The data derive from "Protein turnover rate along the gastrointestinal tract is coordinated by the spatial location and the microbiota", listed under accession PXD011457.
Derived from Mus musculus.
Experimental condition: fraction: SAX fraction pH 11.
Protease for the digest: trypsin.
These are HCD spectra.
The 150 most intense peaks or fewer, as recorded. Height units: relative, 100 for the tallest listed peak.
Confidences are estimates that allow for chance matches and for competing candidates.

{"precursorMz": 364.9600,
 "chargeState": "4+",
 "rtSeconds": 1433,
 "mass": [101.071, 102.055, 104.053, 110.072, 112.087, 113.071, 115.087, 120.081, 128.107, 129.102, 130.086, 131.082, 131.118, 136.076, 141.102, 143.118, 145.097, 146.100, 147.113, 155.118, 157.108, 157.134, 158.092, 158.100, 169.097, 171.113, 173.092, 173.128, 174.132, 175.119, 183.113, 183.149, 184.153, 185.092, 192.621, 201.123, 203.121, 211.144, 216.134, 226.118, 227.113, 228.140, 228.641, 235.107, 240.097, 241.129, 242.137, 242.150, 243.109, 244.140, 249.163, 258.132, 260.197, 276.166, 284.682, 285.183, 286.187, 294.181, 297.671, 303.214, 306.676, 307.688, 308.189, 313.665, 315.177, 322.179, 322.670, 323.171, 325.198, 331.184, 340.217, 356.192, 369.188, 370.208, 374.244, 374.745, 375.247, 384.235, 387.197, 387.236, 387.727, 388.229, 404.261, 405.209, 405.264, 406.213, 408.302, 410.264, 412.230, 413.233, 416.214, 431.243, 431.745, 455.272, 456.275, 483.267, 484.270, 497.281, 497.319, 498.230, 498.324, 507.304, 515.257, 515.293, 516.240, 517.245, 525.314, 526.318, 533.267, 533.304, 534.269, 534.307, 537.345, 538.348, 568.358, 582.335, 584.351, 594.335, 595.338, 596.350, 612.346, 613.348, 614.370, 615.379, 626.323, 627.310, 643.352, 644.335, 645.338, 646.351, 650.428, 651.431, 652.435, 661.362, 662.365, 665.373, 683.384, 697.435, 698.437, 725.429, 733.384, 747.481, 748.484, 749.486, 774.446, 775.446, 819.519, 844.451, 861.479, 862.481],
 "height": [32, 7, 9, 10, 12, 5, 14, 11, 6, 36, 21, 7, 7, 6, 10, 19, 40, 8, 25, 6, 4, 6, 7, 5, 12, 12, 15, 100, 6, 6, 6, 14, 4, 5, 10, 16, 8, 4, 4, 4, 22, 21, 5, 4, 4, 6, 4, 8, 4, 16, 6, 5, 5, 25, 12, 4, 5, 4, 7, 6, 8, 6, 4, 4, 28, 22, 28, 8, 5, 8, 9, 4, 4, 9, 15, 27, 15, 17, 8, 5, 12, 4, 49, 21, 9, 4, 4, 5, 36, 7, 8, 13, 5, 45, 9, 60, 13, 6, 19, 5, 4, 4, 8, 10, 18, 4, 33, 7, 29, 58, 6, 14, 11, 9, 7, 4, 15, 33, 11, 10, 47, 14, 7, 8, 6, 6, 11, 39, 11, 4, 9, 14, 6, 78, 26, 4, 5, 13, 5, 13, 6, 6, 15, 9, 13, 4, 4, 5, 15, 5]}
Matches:
  ASRPALSLQETRK, probability 0.99
Mods: none
Mass error: -3.3 ppm
Explained intensity: 44%
Backbone bonds with an ion: 10 of 12
Taxon: Mus musculus
Peak annotations: 101.071 imm(Q), 102.055 imm(E), 112.087 imm(R-17), 129.102 y1-18, 130.086 y1-17, 131.082 a2, 147.113 y1, 158.092 b3^2, 242.137 b5^2, 286.187 y2-17, 303.214 y2, 315.177 b3, 322.179 y5-18^2, 322.670 y5-17^2, 323.171 y5-17^2+i, 325.198 int. RPA, 331.184 y5^2, 369.188 int. ETR-18, 384.235 a4, 387.197 int. ETR, 387.236 y3-17, 387.727 y6^2, 388.229 y6^2+i, 404.261 y3, 405.264 y3+i, 412.230 b4, 413.233 b4+i, 431.243 y7^2, 431.745 y7^2+i, 455.272 a5, 456.275 a5+i, 483.267 b5, 484.270 b5+i, 515.257 int. QETR, 515.293 y4-18, 533.304 y4, 534.307 y4+i, 568.358 a6, 596.350 b6, 643.352 y5-18, 644.335 y5-17, 645.338 y5-17+i, 661.362 y5, 662.365 y5+i, 665.373 b7-18, 683.384 b7, 774.446 y6, 775.446 y6+i, 844.451 y7-17, 861.479 y7, 862.481 y7+i